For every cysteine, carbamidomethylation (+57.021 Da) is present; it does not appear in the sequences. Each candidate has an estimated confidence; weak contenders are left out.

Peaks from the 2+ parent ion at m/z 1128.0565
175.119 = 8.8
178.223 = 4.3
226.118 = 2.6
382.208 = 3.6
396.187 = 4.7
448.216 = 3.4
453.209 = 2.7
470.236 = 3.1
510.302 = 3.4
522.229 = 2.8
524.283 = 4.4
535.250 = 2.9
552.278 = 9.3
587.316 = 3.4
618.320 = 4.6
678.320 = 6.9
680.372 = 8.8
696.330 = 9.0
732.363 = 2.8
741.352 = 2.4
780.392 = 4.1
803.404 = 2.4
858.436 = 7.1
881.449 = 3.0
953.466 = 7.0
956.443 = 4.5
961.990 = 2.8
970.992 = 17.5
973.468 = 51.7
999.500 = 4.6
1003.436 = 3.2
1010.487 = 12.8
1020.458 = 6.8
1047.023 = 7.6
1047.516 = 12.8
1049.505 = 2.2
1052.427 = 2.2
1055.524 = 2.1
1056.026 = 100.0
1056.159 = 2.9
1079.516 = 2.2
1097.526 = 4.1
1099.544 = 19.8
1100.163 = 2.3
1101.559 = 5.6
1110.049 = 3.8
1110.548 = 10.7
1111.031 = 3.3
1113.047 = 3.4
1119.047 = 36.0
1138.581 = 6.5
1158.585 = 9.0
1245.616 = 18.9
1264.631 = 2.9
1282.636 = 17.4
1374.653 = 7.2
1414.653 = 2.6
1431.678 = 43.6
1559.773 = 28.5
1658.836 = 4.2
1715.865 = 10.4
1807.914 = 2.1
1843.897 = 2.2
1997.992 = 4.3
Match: GSP[+15.9949]GPQGVKGESGKP[+15.9949]GANGLSGER
Est. probability: 75%
Ions assigned:
175.119 = 8.8 [y1]
178.223 = 4.3 [?]
226.118 = 2.6 [int. PQ]
382.208 = 3.6 [int. PQGV]
396.187 = 4.7 [int. P[+15.9949]GPQ]
448.216 = 3.4 [y4]
453.209 = 2.7 [int. P[+15.9949]GPQG]
470.236 = 3.1 [?]
510.302 = 3.4 [int. PQGVK]
522.229 = 2.8 [b6-H2O]
524.283 = 4.4 [?]
535.250 = 2.9 [?]
552.278 = 9.3 [int. P[+15.9949]GPQGV]
587.316 = 3.4 [?]
618.320 = 4.6 [y6]
678.320 = 6.9 [b8-H2O]
680.372 = 8.8 [?]
696.330 = 9.0 [b8]
732.363 = 2.8 [y7]
741.352 = 2.4 [?]
780.392 = 4.1 [y16^2+]
803.404 = 2.4 [y8]
858.436 = 7.1 [y18^2+]
881.449 = 3.0 [b10]
953.466 = 7.0 [?]
956.443 = 4.5 [y10-NH3]
961.990 = 2.8 [y20-H2O^2+]
970.992 = 17.5 [y20^2+]
973.468 = 51.7 [y10]
999.500 = 4.6 [y21^2+]
1003.436 = 3.2 [?]
1010.487 = 12.8 [b11]
1020.458 = 6.8 [?]
1047.023 = 7.6 [y22-H2O^2+]
1047.516 = 12.8 [y22-NH3^2+]
1049.505 = 2.2 [?]
1052.427 = 2.2 [?]
1055.524 = 2.1 [?]
1056.026 = 100.0 [y22^2+]
1056.159 = 2.9 [?]
1079.516 = 2.2 [b12-H2O]
1097.526 = 4.1 [b12]
1099.544 = 19.8 [y23^2+]
1100.163 = 2.3 [?]
1101.559 = 5.6 [y11]
1110.049 = 3.8 [?]
1110.548 = 10.7 [?]
1111.031 = 3.3 [?]
1113.047 = 3.4 [?]
1119.047 = 36.0 [p-H2O^2+]
1138.581 = 6.5 [?]
1158.585 = 9.0 [y12]
1245.616 = 18.9 [y13]
1264.631 = 2.9 [b14-H2O]
1282.636 = 17.4 [b14]
1374.653 = 7.2 [y14]
1414.653 = 2.6 [y15-NH3]
1431.678 = 43.6 [y15]
1559.773 = 28.5 [y16]
1658.836 = 4.2 [y17]
1715.865 = 10.4 [y18]
1807.914 = 2.1 [?]
1843.897 = 2.2 [?]
1997.992 = 4.3 [y21]

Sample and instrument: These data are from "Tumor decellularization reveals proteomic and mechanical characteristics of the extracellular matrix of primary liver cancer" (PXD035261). Sample from Homo sapiens. Protease: trypsin. For these measurements the instrument was Orbitrap Fusion Lumos and fragmentation was done by HCD.